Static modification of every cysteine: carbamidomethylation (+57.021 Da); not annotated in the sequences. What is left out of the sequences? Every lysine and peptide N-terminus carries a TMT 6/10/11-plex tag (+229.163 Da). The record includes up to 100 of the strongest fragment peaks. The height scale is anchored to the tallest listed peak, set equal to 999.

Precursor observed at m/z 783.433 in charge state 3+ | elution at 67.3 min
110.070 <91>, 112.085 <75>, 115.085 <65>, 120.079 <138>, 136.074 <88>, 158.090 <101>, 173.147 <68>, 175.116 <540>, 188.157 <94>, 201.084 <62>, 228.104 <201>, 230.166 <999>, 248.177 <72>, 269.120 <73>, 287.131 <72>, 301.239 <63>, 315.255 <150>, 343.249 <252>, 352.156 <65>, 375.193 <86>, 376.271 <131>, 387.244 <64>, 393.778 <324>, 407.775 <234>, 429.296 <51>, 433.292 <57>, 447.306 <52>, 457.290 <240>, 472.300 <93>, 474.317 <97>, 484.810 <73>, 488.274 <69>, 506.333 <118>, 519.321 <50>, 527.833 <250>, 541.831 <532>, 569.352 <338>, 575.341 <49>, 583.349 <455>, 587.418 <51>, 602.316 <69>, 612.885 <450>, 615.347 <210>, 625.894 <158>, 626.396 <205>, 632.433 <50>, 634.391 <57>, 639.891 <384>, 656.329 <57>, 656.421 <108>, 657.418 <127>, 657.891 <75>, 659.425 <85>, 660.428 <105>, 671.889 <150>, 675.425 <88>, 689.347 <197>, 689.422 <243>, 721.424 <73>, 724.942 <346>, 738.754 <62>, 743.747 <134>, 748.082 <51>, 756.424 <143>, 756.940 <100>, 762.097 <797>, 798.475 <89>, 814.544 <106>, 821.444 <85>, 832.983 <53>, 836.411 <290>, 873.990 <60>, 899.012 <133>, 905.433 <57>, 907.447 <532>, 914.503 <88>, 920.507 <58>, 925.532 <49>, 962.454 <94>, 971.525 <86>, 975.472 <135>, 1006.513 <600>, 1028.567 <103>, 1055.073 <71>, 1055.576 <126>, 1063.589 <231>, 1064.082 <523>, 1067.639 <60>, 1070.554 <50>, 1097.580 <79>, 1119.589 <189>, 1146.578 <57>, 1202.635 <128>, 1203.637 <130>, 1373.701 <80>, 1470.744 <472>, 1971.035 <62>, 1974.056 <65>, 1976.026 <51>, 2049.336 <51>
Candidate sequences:
1. INKPGNM(+15.99)IVAFSNLAER, probability 0.99
Calculated mass: 2347.3088 Da | Backbone bonds with an ion: 14 of 16 | Species: Mus musculus | Precursor neutral mass: 2347.277 Da
Marked peaks: 112.085 (imm(R-NH3)), 120.079 (imm(F)), 158.090 (y1-NH3), 175.116 (y1), 230.166 (cleaved tag), 269.120 (int. PGN), 287.131 (y2-NH3), 315.255 (a1), 343.249 (b1), 375.193 (y3), 407.775 (b3++), 429.296 (a2), 457.290 (b2), 484.810 (b5++), 488.274 (y4), 541.831 (b6++), 569.352 (int. NKP), 602.316 (y5), 615.347 (b7++), 671.889 (b8++), 689.347 (y6), 721.424 (b9++), 756.940 (b10++), 762.097 (precursor-CH4SO+++), 814.544 (b3), 836.411 (y7), 873.990 (b12++), 907.447 (y8), 1006.513 (y9), 1119.589 (y10), 1202.635 (y11-CH4SO), 1203.637 (y11-CH4SO isotope), 1373.701 (y13-CH4SO), 1470.744 (y14-CH4SO)

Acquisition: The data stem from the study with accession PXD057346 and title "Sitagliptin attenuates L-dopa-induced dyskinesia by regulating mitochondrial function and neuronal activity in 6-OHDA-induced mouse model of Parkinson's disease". Taxon: Mus musculus. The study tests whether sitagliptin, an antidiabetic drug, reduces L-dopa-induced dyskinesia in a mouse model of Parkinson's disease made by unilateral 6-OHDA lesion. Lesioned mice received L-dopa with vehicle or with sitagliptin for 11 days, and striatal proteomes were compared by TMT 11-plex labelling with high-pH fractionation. The sample: run type: fraction series; material: striatum; mixed conditions: vehicle + L-dopa and sitagliptin + L-dopa; fraction: fraction 09. enzyme=trypsin. Instrument used: Orbitrap Exploris 240. Fragmentation used: HCD.